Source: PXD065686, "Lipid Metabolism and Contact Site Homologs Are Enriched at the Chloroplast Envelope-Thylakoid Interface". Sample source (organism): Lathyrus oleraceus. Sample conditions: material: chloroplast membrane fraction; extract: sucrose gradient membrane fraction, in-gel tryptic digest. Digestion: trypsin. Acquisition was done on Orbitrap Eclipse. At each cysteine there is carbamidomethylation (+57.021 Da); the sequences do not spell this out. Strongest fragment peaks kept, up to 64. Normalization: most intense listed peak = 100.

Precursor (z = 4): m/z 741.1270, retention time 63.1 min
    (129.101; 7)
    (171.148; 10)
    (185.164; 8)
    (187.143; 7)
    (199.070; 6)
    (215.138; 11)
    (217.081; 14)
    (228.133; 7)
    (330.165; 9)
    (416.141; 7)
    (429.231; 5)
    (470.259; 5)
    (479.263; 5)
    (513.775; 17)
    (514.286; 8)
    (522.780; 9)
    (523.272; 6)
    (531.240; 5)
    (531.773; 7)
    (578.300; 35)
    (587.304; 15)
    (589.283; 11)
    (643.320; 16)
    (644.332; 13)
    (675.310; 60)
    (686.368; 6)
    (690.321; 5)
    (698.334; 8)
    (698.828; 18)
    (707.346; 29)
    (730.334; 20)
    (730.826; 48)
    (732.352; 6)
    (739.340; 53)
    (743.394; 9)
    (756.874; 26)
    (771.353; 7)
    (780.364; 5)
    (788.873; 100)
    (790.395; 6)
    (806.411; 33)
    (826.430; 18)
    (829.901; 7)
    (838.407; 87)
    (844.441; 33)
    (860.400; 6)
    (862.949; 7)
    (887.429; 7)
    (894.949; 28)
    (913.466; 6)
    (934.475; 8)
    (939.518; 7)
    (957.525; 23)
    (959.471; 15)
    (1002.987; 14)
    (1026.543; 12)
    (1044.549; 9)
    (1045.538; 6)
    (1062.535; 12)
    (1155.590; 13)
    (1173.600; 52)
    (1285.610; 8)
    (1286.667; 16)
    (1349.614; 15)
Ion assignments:
707.346  y5
806.411  y6
934.475  y7
1062.535  y8
531.773  y8(2+)
589.283  y9(2+)
1349.614  y11
675.310  y11(2+)
739.340  y12(2+)
788.873  y13(2+)
838.407  y14(2+)
894.949  y15(2+)
959.471  y16(2+)
1002.987  y17(2+)
215.138  b2
686.368  b6
743.394  b7
844.441  b8
957.525  b9
479.263  b9(2+)
1044.549  b10
522.780  b10(2+)
1173.600  b11
587.304  b11(2+)
129.101  y1-H2O
690.321  y5-NH3
1285.610  y11-CH4SO
730.334  y12-H2O(2+)
730.826  y12-NH3(2+)
756.874  y13-CH4SO(2+)
780.364  y13-NH3(2+)
829.901  y14-NH3(2+)
862.949  y15-CH4SO(2+)
826.430  b8-H2O
939.518  b9-H2O
470.259  b9-H2O(2+)
1026.543  b10-H2O
513.775  b10-H2O(2+)
1155.590  b11-H2O
187.143  a2
199.070  int SE-H2O
217.081  int SE
228.133  int VQ
330.165  int LSE
416.141  int QGDD
429.231  int SEIV
Suggested sequence: LTVKEDGTLSEIVVQGDDQQVEQM(+15.99)RK
Estimated probability: 0.99
Next best: none in contention
Formula: C123H209N35O47S
Calculated monoisotopic mass: 2960.4761 Da
Matched intensity: 83%
Bond coverage: 16 of 25
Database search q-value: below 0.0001
Protein match: Protein COFACTOR ASSEMBLY OF COMPLEX C SUBUNIT B ccb1 (KIW84_033119, A0A9D4Y0G2)
Precursor neutral mass: 2960.479 Da
Residues the ladder does not order: L1-T2, V3-D6, G16-D17, E22-K26